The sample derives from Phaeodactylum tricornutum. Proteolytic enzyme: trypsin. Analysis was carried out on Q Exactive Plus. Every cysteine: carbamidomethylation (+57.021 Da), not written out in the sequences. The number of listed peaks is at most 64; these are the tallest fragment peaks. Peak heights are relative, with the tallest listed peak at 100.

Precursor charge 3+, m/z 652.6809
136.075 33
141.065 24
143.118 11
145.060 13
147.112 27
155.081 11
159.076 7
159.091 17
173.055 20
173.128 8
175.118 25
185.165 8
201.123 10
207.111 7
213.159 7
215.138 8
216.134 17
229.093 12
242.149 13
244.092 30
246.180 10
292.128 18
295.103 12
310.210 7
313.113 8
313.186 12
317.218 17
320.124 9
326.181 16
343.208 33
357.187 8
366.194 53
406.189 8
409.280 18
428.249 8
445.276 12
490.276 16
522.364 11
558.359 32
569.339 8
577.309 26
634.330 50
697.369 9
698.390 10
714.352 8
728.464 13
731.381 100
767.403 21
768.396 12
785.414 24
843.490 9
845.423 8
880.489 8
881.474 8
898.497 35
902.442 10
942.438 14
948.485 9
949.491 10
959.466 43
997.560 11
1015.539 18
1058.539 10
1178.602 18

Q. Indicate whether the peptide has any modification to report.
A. No, none to report.

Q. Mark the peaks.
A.
internal GS 145.060
internal PG 155.081
internal SL-28 173.128
y1 175.118
internal LV-28 185.165
internal SL 201.123
internal LV 213.159
internal NN 229.093
internal GSF 292.128
y3-17 326.181
y3 343.208
y7-18^2 357.187
y7^2 366.194
y4 490.276
b5 569.339
y5 577.309
y6 634.330
y7-17 714.352
y7 731.381
b7-18 767.403
b7 785.414
y8 845.423
b8-18 880.489
b8-17 881.474
b8 898.497
y9 902.442
y10-17 942.438
y10 959.466
b9 997.560
y11 1058.539

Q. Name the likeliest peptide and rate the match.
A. KVNNLESLVGGNPGSFPAR
Confidence: 99%

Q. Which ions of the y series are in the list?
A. y1, y3, y4, y5, y6, y7, y8, y9, y10 and y11.

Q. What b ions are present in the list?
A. b5, b7, b8 and b9.

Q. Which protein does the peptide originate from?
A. Adenylosuccinate synthetase (PHATRDRAFT_26256, B7FUM7), residues 61 to 79.

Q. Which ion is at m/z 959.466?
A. The m/z 959.466 peak is y10, meaning the last 10 residues (GGNPGSFPAR), charge 1+.